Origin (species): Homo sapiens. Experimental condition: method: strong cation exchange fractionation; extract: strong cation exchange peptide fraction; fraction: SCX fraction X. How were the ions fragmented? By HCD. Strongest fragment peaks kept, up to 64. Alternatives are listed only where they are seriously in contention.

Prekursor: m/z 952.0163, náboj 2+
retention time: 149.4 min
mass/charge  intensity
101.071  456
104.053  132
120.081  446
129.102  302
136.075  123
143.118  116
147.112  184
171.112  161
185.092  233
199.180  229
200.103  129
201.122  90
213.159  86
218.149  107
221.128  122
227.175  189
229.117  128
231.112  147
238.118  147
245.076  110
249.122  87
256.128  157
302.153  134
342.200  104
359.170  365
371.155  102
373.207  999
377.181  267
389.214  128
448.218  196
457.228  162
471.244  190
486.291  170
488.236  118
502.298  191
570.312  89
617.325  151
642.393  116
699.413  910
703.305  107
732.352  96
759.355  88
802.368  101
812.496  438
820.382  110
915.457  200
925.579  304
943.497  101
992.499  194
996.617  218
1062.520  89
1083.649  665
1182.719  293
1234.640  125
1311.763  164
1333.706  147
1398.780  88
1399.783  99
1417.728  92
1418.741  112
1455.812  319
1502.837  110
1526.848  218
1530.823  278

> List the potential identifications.
FTQAGSEVSALLGRIPSAV
Match confidence: high

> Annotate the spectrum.
373.207 [y(4)], 699.413 [y(7)], 1083.649 [y(11)], 101.071 [Q immonium], 120.081 [F immonium], 812.496 [y(8)], 359.170 [b(3)-H2O], 1455.812 [y(15)], 925.579 [y(9)], 1182.719 [y(12)], 1530.823 [b(15)], 377.181 [b(3)], 185.092 [int(PS)], 1526.848 [y(16)], 996.617 [y(10)], 448.218 [b(4)], 486.291 [y(5)], 1311.763 [y(13)], 171.112 [y(2)-H2O], 256.128 [int(PSA)], 238.118 [int(PSA-H2O)], 231.112 [b(2)-H2O], 200.103 [int(QA)], 229.117 [int(EV)], 221.128 [a(2)], 642.393 [y(6)], 1418.741 [b(14) iso1], 1502.837 [a(15)], 820.382 [b(8)], 703.305 [b(7)-H2O], 802.368 [b(8)-H2O], 943.497 [precursor-NH3^2+], 1399.783 [y(14) iso1], 1417.728 [b(14)], 201.122 [int(EV-CO)], 1398.780 [y(14)], 249.122 [b(2)]
Likely co-fragmented peptide: IIDEVVNKFLDDLGNAK/2 at m/z 952.01, with 147.112 [y(1)], 218.149 [y(2)], 227.175 [b(2)], 342.200 [b(3)], 389.214 [y(4)], 471.244 [b(4)], 502.298 [y(5)], 570.312 [b(5)], 617.325 [y(6)], 732.352 [y(7)], 992.499 [y(9)], 1234.640 [y(11)], 1333.706 [y(12)]